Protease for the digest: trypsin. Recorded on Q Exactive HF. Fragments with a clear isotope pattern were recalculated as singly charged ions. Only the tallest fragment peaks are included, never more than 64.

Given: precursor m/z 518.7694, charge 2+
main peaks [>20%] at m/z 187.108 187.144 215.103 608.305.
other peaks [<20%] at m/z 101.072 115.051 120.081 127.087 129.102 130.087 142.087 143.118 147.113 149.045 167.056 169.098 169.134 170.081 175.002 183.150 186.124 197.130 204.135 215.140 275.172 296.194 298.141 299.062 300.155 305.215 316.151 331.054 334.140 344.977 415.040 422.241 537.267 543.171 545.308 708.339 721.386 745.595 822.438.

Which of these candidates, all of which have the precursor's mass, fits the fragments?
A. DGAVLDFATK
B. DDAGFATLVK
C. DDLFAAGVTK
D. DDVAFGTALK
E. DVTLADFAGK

Result: E, DVTLADFAGK. Per candidate, the matched b and y ions number 1 for A, 1 for B, 1 for C, 1 for D and 10 for E.

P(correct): 99%
Marked peaks: 187.108 a2, 187.144 internal TL-CO, 608.305 y6, 215.103 b2, 204.135 y2, 120.081 imm F, 275.172 y3, 129.102 y1-H2O, 822.438 y8, 422.241 y4, 298.141 b3-H2O, 215.140 internal TL, 147.113 y1, 197.130 internal TL-H2O, 721.386 y7, 130.087 y1-NH3, 334.140 internal ADF, 316.151 b3, 537.267 y5, 186.124 y2-H2O, 300.155 internal LAD